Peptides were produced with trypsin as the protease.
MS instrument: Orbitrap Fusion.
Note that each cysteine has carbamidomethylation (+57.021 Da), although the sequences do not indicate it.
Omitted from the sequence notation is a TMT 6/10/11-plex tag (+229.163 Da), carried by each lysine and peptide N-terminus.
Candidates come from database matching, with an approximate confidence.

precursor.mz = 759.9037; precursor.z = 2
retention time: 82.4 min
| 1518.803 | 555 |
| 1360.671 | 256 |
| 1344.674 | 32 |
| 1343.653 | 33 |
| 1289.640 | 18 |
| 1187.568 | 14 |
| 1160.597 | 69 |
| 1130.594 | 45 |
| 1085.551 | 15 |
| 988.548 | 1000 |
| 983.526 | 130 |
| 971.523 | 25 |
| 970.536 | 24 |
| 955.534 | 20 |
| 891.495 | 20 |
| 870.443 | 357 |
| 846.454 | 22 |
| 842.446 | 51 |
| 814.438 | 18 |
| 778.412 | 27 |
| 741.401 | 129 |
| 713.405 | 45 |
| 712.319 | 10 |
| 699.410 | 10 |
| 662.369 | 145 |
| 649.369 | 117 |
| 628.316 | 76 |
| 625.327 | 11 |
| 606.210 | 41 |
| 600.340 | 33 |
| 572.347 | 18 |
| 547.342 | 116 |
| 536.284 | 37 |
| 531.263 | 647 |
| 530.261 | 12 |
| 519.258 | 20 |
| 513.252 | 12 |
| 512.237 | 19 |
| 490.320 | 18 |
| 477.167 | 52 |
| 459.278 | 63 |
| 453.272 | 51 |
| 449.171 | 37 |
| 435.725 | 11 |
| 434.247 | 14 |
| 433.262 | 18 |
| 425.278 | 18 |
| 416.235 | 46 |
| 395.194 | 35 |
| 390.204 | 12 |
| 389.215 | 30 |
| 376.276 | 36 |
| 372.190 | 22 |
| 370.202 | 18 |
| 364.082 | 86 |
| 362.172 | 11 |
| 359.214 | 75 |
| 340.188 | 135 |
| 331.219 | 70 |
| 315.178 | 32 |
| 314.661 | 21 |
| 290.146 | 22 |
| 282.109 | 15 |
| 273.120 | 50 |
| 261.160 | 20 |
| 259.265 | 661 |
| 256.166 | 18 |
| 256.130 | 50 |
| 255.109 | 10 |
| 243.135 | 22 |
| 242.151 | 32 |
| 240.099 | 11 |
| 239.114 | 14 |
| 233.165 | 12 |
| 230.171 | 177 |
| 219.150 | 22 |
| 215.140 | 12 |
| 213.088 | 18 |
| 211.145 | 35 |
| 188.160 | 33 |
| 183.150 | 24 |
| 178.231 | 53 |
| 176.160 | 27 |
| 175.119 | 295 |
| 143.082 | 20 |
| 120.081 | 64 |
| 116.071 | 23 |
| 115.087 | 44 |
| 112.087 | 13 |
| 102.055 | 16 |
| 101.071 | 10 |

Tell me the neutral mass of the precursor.
Neutral mass = 2 × (m/z − 1.00728) = 1517.793 Da.

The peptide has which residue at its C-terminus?
Residue: arginine (R).

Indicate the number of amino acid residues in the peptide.
11 residues.

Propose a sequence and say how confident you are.
#1 EGDPLEIFVDR (very strong)

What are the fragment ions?
102.055 -> imm. E; 112.087 -> imm. R-17; 120.081 -> imm. F; 175.119 -> y1; 183.150 -> internal PL-28; 211.145 -> internal PL; 213.088 -> internal DP; 215.140 -> internal LE-28; 230.171 -> intact tag; 233.165 -> internal IF-28; 243.135 -> internal LE; 261.160 -> internal IF; 273.120 -> y2-17; 290.146 -> y2; 331.219 -> a1; 340.188 -> internal PLE; 359.214 -> b1; 362.172 -> internal FVD; 372.190 -> y3-17; 389.215 -> y3; 390.204 -> internal EIF; 416.235 -> b2; 453.272 -> internal PLEI; 513.252 -> b3-18; 519.258 -> y4-17; 531.263 -> b3; 536.284 -> y4; 600.340 -> internal PLEIF; 628.316 -> b4; 649.369 -> y5; 699.410 -> internal PLEIFV; 713.405 -> a5; 741.401 -> b5; 778.412 -> y6; 842.446 -> a6; 870.443 -> b6; 891.495 -> y7; 955.534 -> a7; 970.536 -> y8-18; 971.523 -> y8-17; 983.526 -> b7; 988.548 -> y8; 1130.594 -> b8; 1160.597 -> y10; 1518.803 -> p

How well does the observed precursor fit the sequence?
The calculated m/z is 759.9037, so the error is 0.0 ppm.